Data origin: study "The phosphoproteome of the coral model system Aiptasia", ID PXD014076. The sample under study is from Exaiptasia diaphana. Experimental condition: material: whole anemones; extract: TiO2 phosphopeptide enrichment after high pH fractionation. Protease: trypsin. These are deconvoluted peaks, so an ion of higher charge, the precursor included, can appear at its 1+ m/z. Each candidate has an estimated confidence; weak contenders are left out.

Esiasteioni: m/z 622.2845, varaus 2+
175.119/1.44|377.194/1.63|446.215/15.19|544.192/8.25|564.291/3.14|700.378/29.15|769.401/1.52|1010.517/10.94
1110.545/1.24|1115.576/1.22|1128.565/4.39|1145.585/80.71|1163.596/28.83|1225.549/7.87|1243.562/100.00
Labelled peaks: 175.119 -> y1; 700.378 -> y6; 377.194 -> b3; 544.192 -> b4; 769.401 -> y7-H3PO4; 446.215 -> b4-H3PO4; 1243.562 -> precursor
Candidates:
1) YGRS(+79.97)PPPFSR (90%)
Modifications: phosphorylation on S4 | Error: -0.2 ppm | Share of listed intensity explained: 53% | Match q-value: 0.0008 | Measured neutral mass: 1242.554 Da